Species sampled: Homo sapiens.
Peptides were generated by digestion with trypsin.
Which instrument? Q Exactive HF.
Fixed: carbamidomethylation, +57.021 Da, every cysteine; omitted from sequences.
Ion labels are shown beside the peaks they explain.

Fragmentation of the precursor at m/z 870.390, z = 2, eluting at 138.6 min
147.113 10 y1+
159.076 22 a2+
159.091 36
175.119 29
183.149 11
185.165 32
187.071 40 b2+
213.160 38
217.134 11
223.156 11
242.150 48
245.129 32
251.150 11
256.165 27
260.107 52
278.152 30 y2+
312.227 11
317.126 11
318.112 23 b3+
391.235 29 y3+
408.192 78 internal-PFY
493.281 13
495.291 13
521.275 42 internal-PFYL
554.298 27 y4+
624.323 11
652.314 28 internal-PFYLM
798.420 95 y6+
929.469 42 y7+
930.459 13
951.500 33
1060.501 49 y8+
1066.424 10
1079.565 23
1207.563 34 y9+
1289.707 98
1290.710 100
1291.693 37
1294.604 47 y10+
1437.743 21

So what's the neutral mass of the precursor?
1738.765 Da, i.e. (m/z − 1.00728) × 2.

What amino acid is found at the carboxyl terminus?
Lysine (K).

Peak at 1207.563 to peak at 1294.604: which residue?
Spacing 87.041 -> serine (S), residue mass 87.032.

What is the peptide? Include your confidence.
DAMQSFMMPFYLMK
P(correct): 99%
Runners-up: nothing close

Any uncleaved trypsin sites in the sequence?
No missed sites.

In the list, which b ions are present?
b2 and b3.

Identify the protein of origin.
WW domain-binding protein 2 (WBP2, Q969T9), residues 65 to 78.

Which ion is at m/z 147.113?
It is y1+ at m/z 147.113: the last residue (K), charge 1+.